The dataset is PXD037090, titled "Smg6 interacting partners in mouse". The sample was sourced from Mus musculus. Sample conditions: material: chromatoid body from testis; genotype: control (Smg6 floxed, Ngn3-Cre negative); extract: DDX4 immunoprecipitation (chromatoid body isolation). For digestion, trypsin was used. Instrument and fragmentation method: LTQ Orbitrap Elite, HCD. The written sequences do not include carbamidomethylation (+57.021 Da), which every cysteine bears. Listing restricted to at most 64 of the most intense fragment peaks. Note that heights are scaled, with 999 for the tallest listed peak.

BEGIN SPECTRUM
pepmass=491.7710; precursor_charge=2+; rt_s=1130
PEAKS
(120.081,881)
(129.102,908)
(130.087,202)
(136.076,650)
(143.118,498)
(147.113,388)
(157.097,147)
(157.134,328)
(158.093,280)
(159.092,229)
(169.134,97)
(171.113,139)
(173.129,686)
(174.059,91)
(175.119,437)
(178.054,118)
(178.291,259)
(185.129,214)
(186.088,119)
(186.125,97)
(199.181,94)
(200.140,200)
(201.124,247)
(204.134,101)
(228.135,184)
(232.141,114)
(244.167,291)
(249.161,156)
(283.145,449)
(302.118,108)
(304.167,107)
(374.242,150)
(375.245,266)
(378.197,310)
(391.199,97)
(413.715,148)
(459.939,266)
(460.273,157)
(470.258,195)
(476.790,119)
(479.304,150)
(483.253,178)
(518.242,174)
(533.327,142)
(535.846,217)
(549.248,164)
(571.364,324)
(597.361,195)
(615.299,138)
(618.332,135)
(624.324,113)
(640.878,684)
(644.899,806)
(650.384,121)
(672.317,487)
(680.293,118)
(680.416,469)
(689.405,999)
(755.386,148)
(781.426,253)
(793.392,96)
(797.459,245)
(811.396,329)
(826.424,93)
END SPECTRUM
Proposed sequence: NAFDLFKK, good
Modified residues: none
Chemical formula: C47H71N11O12
Precursor error: -0.9 ppm
Share of listed intensity explained: 19%
Cleavages seen: 3 of 7
Organism: Mus musculus
Order taken from the database: N1-A2, D4-K7
Marked peaks:
- imm F, 120.081
- y1-H2O, 129.102
- y1-NH3, 130.087
- y1, 147.113
- a2, 158.093
- b2, 186.088
- p-NH3^2+, 483.253
- y5, 650.384
- y6, 797.459